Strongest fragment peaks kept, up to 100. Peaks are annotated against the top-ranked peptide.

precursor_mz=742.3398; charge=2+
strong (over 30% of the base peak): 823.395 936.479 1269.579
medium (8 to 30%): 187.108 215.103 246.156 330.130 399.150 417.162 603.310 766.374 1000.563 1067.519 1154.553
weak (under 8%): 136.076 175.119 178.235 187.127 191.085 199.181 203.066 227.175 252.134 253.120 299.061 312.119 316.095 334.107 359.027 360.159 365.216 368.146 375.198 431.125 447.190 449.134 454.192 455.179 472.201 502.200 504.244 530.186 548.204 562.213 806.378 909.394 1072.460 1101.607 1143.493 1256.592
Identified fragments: 175.12 y(1) | 246.16 y(2) | 375.20 y(3) | 504.24 y(4) | 603.31 y(5) | 766.37 y(6) | 823.40 y(7) | 936.48 y(8) | 1067.52 y(9) | 1154.55 y(10) | 1269.58 y(11) | 215.10 b(2) | 330.13 b(3) | 417.16 b(4) | 548.20 b(5) | 312.12 b(3)-H2O | 399.15 b(4)-H2O | 187.11 a(2) | 203.07 DS internal | 316.10 DSM-H2O internal | 334.11 DSM internal | 447.19 DSML internal | 136.08 immonium Y
Possible sequences:
1) DVDSMLGYVEEAR	0.99
Formula: C62H98N16O24S
Intensity explained: 82%
Bond coverage: 11 of 12
Stretches of unproven order: D1-V2

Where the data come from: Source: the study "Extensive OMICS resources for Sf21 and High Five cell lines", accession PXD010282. Species in the dataset: Spodoptera frugiperda and Trichoplusia ni. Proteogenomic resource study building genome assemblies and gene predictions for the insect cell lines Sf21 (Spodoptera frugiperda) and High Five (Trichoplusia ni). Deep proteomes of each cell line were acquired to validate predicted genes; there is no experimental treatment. Conditions of this sample: strain: High Five; material: cells; extract: tryptic peptides, high pH reversed-phase prefractionated; method: MaxQuant Andromeda peak list, HCD FTMS. enzyme=trypsin. Fragment m/z values are singly charged equivalents where a charge could be assigned, and as recorded otherwise.